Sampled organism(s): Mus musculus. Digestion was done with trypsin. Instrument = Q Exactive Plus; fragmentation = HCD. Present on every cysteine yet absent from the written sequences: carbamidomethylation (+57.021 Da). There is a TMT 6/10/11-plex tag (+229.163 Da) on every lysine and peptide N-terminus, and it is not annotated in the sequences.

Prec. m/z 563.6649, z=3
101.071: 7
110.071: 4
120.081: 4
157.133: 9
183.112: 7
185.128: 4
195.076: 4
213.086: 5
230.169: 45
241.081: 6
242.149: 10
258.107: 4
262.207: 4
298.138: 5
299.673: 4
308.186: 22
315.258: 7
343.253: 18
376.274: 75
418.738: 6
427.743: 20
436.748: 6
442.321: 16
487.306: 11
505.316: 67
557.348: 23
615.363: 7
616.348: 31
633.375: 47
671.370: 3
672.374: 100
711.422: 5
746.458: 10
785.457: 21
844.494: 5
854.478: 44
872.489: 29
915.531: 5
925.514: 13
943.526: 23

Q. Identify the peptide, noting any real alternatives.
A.
  LVDDLSALQEK - 99%

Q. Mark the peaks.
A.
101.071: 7 Q immonium
110.071: 4 ?
120.081: 4 ?
157.133: 9 internal-AL-CO
183.112: 7 ?
185.128: 4 internal-AL
195.076: 4 ?
213.086: 5 ?
230.169: 45 tag ion
241.081: 6 ?
242.149: 10 internal-LQ
258.107: 4 internal-QE
262.207: 4 ?
298.138: 5 ?
299.673: 4 ?
308.186: 22 y3-H2O^2
315.258: 7 a1
343.253: 18 b1
376.274: 75 y1
418.738: 6 ?
427.743: 20 ?
436.748: 6 ?
442.321: 16 b2
487.306: 11 y2-H2O
505.316: 67 y2
557.348: 23 b3
615.363: 7 y3-H2O
616.348: 31 y3-NH3
633.375: 47 y3
671.370: 3 ?
672.374: 100 b4
711.422: 5 ?
746.458: 10 y4
785.457: 21 b5
844.494: 5 a6
854.478: 44 b6-H2O
872.489: 29 b6
915.531: 5 a7
925.514: 13 b7-H2O
943.526: 23 b7

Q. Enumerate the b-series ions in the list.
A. b1, b2, b3, b4, b5, b6 and b7.